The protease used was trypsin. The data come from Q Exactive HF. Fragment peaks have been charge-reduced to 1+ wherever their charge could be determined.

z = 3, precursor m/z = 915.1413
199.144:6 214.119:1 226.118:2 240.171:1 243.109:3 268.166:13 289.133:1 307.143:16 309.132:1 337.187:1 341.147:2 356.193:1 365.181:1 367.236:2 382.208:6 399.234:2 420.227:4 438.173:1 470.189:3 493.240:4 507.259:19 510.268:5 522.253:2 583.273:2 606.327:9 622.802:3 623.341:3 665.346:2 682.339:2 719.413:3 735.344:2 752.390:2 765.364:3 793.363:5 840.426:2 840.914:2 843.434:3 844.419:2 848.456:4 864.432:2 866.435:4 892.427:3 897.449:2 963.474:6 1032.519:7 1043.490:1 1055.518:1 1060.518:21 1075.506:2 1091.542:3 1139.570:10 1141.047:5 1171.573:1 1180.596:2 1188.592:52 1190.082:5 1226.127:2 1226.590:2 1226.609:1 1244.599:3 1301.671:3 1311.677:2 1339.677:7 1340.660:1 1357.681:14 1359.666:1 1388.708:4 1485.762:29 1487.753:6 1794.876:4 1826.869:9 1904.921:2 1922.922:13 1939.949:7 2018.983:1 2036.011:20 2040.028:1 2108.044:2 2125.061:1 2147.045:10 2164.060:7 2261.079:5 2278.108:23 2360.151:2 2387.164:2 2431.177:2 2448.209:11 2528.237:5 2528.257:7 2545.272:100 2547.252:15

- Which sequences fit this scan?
  VVPAVNQIENH[+57.0215]PSLPQDEIVSLC[+57.0215]K (high)

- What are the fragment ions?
  y2 (307.14), y3 (420.23), y4 (507.26), y5 (606.33), y6 (719.41), y7 (848.46), y8 (963.47), y9 (1091.54), y10 (1188.59), y11 (1301.67), y12 (1388.71), y13 (1485.76), y14++ (840.43), y15++ (897.45), y16 (1922.92), y17 (2036.01), y18 (2164.06), y19 (2278.11), y19++ (1139.57), y21 (2448.21), y22 (2545.27), b2 (199.14), b4 (367.24), y2-H2O (289.13), y10-NH3 (1171.57), y16-H2O (1904.92), y17-NH3 (2018.98), y18-NH3 (2147.05), y19-NH3 (2261.08), y20-NH3 (2360.15), y20-NH3++ (1180.60), y21-NH3 (2431.18), y22-NH3 (2528.24), int. VN (214.12), int. PQ (226.12), int. NQ (243.11), int. VPA (268.17), int. NH[+57.0215] (309.13), int. PQD (341.15), int. NQI (356.19), int. PAVN (382.21), int. ENH[+57.0215] (438.17), int. PQDE (470.19), int. PAVNQ (510.27), int. PQDEI (583.27), int. PQDEIV (682.34)

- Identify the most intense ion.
  The peak at m/z 2545.272 is y22: the last 22 residues (PAVNQIENHPSLPQDEIVSLCK), charge 1+.